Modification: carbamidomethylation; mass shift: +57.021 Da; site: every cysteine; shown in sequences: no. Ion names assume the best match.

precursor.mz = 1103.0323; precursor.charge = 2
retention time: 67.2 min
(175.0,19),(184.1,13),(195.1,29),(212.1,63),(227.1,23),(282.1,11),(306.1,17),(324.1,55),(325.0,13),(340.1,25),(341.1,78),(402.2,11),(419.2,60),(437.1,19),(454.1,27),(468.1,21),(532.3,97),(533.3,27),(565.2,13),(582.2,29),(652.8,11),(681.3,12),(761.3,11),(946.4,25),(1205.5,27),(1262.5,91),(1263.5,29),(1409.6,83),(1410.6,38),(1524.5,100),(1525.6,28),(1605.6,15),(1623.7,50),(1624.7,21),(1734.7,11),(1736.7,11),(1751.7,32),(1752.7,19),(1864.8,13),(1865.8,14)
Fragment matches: 1524.5 = y_15, 532.3 = y_4, 1262.5 = y_13, 1409.6 = y_14, 341.1 = b_3, 212.1 = b_2, 419.2 = y_3, 324.1 = b_3-NH3, 1623.7 = y_16, 1410.6 = y_14 M+1, 1751.7 = y_17, 1263.5 = y_13 M+1, 582.2 = b_5, 195.1 = b_2-NH3, 1525.6 = y_15 M+1, 454.1 = b_4, 1205.5 = y_12, 533.3 = y_4 M+1, 946.4 = y_9, 1624.7 = y_16 M+1, 175.0 = y_1, 1752.7 = y_17 M+1, 437.1 = b_4-NH3, 1605.6 = y_16-H2O, 565.2 = b_5-NH3, 1864.8 = y_18, 184.1 = a_2, 681.3 = b_6, 402.2 = y_3-NH3, 761.3 = y_7, 1734.7 = y_17-NH3
ID: NPELQVDFGTGTGQGGDIPFR (prob. 99%)
Calculated monoisotopic mass: 2204.0498 Da; Error: +0.1 ppm; Cleavages seen: 13 of 20; Order taken from the database: N1-P2, T10-T12, G13-Q14, G15-D17, P19-F20

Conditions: Enzymatic digestion was performed using trypsin. The fragments were produced by HCD. MS2 resolution: low (0.5 m/z tolerance).